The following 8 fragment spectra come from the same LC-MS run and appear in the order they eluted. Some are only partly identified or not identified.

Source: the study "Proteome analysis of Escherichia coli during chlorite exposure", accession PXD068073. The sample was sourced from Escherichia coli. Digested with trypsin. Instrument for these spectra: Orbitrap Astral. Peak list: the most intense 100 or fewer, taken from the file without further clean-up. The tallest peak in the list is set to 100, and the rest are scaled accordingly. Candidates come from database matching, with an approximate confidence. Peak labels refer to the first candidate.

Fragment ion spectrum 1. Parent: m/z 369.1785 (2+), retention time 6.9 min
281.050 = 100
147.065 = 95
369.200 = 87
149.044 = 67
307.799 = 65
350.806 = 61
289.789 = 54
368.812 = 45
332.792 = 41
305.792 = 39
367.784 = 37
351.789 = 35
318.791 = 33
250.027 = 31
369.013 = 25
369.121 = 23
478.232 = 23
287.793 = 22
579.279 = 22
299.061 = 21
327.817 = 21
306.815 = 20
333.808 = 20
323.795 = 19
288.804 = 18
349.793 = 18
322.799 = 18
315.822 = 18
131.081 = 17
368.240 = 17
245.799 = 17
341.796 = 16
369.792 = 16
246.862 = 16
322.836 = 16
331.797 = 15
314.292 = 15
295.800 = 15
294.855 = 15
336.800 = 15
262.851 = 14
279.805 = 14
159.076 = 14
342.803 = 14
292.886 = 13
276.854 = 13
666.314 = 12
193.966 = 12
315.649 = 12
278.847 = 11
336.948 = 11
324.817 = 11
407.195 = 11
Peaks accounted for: 407.195 y3 +MEK, 478.232 y4 +A, 579.279 y5 +T, 666.314 y6 +S, 159.076 b2 +AS, 131.081 a2
Best candidate: ASTAMEK
Confidence in the match: 90%

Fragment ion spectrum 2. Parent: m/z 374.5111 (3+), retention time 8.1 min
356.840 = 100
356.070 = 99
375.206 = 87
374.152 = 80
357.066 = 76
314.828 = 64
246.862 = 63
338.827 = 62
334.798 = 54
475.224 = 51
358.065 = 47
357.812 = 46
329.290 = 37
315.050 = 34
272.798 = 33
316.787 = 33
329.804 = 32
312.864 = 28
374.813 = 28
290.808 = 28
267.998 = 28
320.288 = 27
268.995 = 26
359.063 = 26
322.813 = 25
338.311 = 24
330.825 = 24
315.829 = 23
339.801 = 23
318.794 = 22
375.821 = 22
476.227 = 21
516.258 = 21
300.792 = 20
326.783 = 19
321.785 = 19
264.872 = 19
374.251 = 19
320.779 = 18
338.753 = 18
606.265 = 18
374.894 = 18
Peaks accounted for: 475.224 y4, 606.265 y5 +M, 516.258 b5, 476.227 y4 iso1
Best candidate: KMAGQMGNER
Confidence in the match: 60%

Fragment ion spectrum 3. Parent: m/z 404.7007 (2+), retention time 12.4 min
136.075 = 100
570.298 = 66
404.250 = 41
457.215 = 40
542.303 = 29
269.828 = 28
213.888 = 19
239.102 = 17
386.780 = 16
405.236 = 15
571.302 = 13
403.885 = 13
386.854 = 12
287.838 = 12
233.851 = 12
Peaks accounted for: 239.102 y2 +YG, 457.215 b4, 570.298 b5 +I, 542.303 a5, 136.075 immonium Y, 571.302 b5 iso1
Best candidate: DRANIYG
Confidence in the match: 90%

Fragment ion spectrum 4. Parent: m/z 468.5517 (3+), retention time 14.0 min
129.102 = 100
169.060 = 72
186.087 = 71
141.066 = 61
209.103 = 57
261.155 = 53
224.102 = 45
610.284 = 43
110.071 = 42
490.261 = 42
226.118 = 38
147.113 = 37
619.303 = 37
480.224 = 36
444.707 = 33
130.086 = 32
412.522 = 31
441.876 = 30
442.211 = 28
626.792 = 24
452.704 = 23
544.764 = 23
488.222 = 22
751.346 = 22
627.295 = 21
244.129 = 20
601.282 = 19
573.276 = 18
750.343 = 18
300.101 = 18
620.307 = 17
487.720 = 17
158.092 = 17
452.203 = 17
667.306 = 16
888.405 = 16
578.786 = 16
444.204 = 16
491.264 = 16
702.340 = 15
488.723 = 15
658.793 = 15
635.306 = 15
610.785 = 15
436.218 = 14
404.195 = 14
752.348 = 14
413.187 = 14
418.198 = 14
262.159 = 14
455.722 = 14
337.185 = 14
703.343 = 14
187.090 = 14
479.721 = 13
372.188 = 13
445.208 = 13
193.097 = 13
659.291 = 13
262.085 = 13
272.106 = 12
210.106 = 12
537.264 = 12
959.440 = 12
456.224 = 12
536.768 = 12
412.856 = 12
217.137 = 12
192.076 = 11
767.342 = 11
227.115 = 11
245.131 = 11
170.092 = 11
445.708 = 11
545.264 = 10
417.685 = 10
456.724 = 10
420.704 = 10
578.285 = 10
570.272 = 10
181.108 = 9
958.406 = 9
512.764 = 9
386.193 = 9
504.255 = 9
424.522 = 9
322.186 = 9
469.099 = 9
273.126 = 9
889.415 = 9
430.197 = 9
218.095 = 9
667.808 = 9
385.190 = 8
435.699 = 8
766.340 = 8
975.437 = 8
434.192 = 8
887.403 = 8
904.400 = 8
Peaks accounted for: 147.113 y1 +K, 261.155 y2 +N, 490.261 y4 +TQ, 619.303 y5 +E, 766.340 y6 +M(+15.99), 452.203 y7(2+) +H, 487.720 y8(2+) +A, 186.087 b2 +AN, 129.102 y1-18, 130.086 y1-17, 244.129 y2-17, 372.188 y3-17, 702.340 y6-64, 455.722 y8-64(2+), 169.060 b2-17, 300.101 b3-17, 413.187 b4-17, 158.092 a2, 322.186 int LAH, 110.071 immonium H, 187.090 b2 iso1, 262.159 y2 iso1, 456.224 y8-64(2+) iso1, 456.724 y8-64(2+) iso2, 491.264 y4 iso1, 620.307 y5 iso1, 703.343 y6-64 iso1
Best candidate: ANMLAHM(+15.99)ETQNK
Confidence in the match: 75%
Other contenders: ANM(+15.99)LAHMETQNK (25%)

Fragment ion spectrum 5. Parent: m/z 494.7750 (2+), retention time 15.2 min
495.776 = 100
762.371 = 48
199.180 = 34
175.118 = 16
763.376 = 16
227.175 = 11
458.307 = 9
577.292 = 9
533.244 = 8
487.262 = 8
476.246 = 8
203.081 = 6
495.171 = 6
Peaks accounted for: 175.118 y1 +R, 476.246 y4 +SVD, 577.292 y5 +T, 762.371 y7 +GQ, 227.175 b2 +LL, 199.180 a2, 763.376 y7 iso1
Best candidate: LLGQTSVDR
Confidence in the match: 99%

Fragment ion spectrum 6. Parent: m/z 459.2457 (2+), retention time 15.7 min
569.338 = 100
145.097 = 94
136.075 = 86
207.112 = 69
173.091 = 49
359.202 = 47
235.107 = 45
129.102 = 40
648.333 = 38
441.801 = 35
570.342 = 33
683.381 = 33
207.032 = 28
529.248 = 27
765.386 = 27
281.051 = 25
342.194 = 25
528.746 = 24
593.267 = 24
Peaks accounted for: 359.202 y3 +PSR, 569.338 y5 +PI, 683.381 y6 +N, 342.194 y6(2+), 235.107 b2 +YA, 207.112 a2, 136.075 immonium Y, 570.342 y5 iso1
Best candidate: YANPIPSR
Confidence in the match: 90%

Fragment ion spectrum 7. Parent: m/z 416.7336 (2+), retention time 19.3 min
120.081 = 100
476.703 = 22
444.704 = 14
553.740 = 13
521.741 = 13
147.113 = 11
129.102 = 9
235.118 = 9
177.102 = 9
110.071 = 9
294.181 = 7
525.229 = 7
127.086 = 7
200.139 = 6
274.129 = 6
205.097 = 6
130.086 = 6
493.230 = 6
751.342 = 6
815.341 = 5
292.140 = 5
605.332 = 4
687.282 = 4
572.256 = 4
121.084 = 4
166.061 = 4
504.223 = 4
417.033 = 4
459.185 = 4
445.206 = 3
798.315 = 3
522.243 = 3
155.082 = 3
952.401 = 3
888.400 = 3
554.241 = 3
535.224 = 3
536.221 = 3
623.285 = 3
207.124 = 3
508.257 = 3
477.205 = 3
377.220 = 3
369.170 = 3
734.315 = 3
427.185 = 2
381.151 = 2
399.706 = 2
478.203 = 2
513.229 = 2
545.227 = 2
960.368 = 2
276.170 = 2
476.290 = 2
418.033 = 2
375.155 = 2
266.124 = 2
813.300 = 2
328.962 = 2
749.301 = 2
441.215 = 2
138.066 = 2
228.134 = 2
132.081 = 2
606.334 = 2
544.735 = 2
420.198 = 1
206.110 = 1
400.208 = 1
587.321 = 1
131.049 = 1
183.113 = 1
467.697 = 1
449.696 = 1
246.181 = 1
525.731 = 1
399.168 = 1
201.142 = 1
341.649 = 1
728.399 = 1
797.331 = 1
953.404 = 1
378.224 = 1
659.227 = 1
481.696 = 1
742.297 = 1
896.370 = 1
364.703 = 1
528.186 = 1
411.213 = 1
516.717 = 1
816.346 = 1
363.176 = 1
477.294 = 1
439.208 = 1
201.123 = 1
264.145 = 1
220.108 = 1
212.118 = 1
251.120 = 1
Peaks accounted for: 147.113 y1 +K, 246.181 y2 +V, 377.220 y3 +M, 476.290 y4 +V, 605.332 y5 +E, 228.134 b2 +NL, 129.102 y1-18, 130.086 y1-17, 587.321 y5-18, 200.139 a2, 201.142 a2 iso1, 378.224 y3 iso1, 477.294 y4 iso1, 606.334 y5 iso1
Best candidate: NLEVMVK
Confidence in the match: 90%

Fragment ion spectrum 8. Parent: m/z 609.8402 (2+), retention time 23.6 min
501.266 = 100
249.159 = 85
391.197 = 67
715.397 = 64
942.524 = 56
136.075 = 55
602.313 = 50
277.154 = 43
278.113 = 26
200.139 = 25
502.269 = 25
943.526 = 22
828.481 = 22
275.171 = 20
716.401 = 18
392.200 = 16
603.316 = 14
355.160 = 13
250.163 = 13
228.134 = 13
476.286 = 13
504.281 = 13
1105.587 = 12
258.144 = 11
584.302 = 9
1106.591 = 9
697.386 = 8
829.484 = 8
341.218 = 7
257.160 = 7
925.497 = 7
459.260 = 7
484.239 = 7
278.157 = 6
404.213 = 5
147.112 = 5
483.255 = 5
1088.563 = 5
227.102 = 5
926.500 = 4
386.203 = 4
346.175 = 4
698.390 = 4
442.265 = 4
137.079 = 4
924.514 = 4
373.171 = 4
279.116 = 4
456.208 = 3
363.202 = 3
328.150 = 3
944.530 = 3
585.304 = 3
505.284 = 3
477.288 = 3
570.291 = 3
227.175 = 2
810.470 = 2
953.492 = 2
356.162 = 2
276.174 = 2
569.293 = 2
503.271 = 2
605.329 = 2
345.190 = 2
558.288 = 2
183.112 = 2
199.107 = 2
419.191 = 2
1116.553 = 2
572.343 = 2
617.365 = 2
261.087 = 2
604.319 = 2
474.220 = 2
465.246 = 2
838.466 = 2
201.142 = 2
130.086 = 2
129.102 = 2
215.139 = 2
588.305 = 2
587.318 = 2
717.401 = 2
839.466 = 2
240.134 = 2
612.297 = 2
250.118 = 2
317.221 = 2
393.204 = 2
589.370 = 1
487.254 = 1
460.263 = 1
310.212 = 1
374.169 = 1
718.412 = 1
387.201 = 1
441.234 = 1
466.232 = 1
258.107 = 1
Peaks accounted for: 147.112 y1 +K, 275.171 y2 +Q, 404.213 y3 +E, 501.266 y4 +P, 602.313 y5 +T, 715.397 y6 +L, 828.481 y7 +I, 942.524 y8 +N, 1105.587 y9 +Y, 277.154 b2 +IY, 391.197 b3 +N, 504.281 b4 +I, 617.365 b5 +L, 129.102 y1-18, 130.086 y1-17, 257.160 y2-18, 258.144 y2-17, 386.203 y3-18, 483.255 y4-18, 484.239 y4-17, 584.302 y5-18, 697.386 y6-18, 810.470 y7-18, 924.514 y8-18, 925.497 y8-17, 1088.563 y9-17, 487.254 b4-17, 249.159 a2, 363.202 a3, 476.286 a4, 589.370 a5, 199.107 int TP, 200.139 int NI-28, 215.139 int LT, 227.102 int PE, 227.175 int IL, 228.134 int NI, 250.118 int YN-28, 258.107 int EQ, 278.113 int YN, 328.150 int TPE, 341.218 int NIL, 355.160 int PEQ, 441.234 int LTPE, 442.265 int NILT, 456.208 int TPEQ, 136.075 immonium Y, 137.079 immonium Y iso1, 201.142 int NI-28 iso1, 250.163 a2 iso1, 276.174 y2 iso1, 278.157 b2 iso1, 279.116 int YN iso1, 356.162 int PEQ iso1, 392.200 b3 iso1, 393.204 b3 iso2, 477.288 a4 iso1, 502.269 y4 iso1, 503.271 y4 iso2, 505.284 b4 iso1, 585.304 y5-18 iso1, 603.316 y5 iso1, 604.319 y5 iso2, 698.390 y6-18 iso1, 716.401 y6 iso1, 717.401 y6 iso2, 829.484 y7 iso1, 926.500 y8-17 iso1, 943.526 y8 iso1, 944.530 y8 iso2, 1106.591 y9 iso1
Best candidate: IYNILTPEQK
Confidence in the match: 99%